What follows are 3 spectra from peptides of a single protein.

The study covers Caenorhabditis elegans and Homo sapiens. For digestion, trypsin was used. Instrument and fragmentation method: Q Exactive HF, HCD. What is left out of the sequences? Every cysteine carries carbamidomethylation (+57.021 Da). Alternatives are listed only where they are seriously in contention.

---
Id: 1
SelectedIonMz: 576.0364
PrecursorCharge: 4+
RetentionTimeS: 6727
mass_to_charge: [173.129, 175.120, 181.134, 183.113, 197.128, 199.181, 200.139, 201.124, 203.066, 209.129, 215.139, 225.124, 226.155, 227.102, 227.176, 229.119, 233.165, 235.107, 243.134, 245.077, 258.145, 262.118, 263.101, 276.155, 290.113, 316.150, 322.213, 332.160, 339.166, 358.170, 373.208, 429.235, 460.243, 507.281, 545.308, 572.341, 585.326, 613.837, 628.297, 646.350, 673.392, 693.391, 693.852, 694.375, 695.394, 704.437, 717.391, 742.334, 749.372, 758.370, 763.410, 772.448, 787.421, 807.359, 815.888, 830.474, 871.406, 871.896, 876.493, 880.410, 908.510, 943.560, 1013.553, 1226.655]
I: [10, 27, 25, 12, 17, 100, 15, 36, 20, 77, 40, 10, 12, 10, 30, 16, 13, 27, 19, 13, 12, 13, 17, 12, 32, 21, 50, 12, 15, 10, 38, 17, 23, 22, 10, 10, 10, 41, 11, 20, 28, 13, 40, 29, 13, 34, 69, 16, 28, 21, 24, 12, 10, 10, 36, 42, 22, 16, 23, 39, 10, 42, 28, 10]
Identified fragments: 276.16 -> y2 +EK, 460.24 -> y4 +PS, 763.41 -> y6 +RF, 876.49 -> y7 +I, 1013.55 -> y8 +H, 507.28 -> y8++, 585.33 -> y10++ +GV, 1226.66 -> y11 +G, 613.84 -> y11++, 693.85 -> y12++ +C, 758.37 -> y13++ +E, 815.89 -> y14++ +D, 880.41 -> y15++ +E, 227.18 -> b2 +LI, 429.24 -> b4 +SD, 258.15 -> y2-H2O, 373.21 -> y6-H2O++, 749.37 -> y13-H2O++, 871.41 -> y15-H2O++, 871.90 -> y15-NH3++, 199.18 -> a2, 316.15 -> int. ISD, 332.16 -> int. FPS
Putative peptide: LISDIEDECGGVHIRFPSEK (confidence 0.99)
Looks chimeric with: KPTADDNM(+15.99)DFLDFVTAKPEK [z=4] - 226.16 -> b2, 572.34 -> y5, 628.30 -> b6, 673.39 -> y6, 742.33 -> b7

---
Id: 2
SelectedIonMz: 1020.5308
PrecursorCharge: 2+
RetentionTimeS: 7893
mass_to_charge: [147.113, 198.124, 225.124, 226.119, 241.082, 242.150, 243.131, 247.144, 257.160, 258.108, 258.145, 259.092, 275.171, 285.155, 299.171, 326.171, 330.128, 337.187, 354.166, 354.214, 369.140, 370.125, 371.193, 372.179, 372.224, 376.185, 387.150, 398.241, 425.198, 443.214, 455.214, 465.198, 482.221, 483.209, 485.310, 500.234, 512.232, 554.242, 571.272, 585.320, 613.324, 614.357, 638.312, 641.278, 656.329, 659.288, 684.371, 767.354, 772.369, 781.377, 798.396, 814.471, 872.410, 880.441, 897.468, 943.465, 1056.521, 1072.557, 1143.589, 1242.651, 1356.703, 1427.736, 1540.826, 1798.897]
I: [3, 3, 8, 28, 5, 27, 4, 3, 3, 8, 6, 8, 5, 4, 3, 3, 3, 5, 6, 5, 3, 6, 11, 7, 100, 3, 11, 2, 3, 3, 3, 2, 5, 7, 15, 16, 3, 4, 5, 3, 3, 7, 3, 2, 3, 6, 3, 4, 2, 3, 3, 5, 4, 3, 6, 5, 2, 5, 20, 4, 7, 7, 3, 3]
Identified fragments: 147.11 -> y1 +K, 275.17 -> y2 +Q, 372.22 -> y3 +P, 485.31 -> y4 +I, 614.36 -> y5 +E, 814.47 -> y7 +SI, 1072.56 -> y9 +EE, 1143.59 -> y10 +A, 1242.65 -> y11 +V, 1356.70 -> y12 +N, 1427.74 -> y13 +A, 1540.83 -> y14 +L, 1798.90 -> y16 +EE, 242.15 -> b2 +IQ, 371.19 -> b3 +E, 500.23 -> b4 +E, 613.32 -> b5 +L, 798.40 -> b7 +AN, 897.47 -> b8 +V, 257.16 -> y2-H2O, 258.15 -> y2-NH3, 354.21 -> y3-H2O, 225.12 -> b2-NH3, 354.17 -> b3-NH3, 482.22 -> b4-H2O, 483.21 -> b4-NH3, 781.38 -> b7-NH3, 880.44 -> b8-NH3, 198.12 -> int. PQ-CO, 226.12 -> int. PQ, 241.08 -> int. EE-H2O, 258.11 -> int. QE, 259.09 -> int. EE, 285.16 -> int. ANV, 299.17 -> int. LAN, 330.13 -> int. AEE, 369.14 -> int. QEE-H2O, 372.18 -> int. EEL, 387.15 -> int. QEE, 398.24 -> int. LANV, 443.21 -> int. EELA
Putative peptide: IQEELANVAEESIEIPQK (confidence 0.99)

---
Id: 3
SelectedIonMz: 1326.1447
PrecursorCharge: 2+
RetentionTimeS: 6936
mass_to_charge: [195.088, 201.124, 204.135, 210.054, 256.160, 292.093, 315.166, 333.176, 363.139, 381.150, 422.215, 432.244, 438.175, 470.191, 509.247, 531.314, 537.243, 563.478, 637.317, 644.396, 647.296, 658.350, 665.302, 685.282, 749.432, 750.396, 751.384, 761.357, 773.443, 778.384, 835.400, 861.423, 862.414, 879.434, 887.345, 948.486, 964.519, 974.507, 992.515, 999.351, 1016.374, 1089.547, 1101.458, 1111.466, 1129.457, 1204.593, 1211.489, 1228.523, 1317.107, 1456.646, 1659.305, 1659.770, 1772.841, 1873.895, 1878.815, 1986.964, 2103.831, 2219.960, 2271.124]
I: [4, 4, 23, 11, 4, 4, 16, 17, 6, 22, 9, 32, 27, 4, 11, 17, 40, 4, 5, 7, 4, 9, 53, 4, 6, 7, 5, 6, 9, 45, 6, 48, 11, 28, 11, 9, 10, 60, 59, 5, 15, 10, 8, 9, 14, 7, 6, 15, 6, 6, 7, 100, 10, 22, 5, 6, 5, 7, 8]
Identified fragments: 204.14 -> y2 +GK, 333.18 -> y3 +E, 432.24 -> y4 +V, 531.31 -> y5 +V, 644.40 -> y6 +I, 773.44 -> y7 +E, 1089.55 -> y10 +NSD, 1659.77 -> y15, 1772.84 -> y16 +I, 1873.90 -> y17 +T, 1986.96 -> y18 +I, 2271.12 -> y21 +GVQ, 1204.59 -> y22++ +H, 381.15 -> b3 +DQH, 438.18 -> b4 +G, 537.24 -> b5 +V, 665.30 -> b6 +Q, 778.38 -> b7 +I, 879.43 -> b8 +T, 992.52 -> b9 +I, 1878.82 -> b17, 315.17 -> y3-H2O, 363.14 -> b3-H2O, 647.30 -> b6-H2O, 761.36 -> b7-NH3, 861.42 -> b8-H2O, 862.41 -> b8-NH3, 974.51 -> b9-H2O, 509.25 -> a5, 964.52 -> a9, 195.09 -> int. HG, 422.22 -> int. QHGV, 685.28 -> int. PNEETN
Putative peptide: DQHGVQITIPNEETNSDEIVVEGK (confidence 0.99)

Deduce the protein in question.
K Homology domain-containing protein (vgln-1, Q17832, Caenorhabditis elegans).

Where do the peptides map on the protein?
DQHGVQITIPNEETNSDEIVVEGK (446-469), IQEELANVAEESIEIPQK (629-646), LISDIEDECGGVHIRFPSEK (658-677).

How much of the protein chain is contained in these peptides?
62 of 1220 amino acid residues (5%).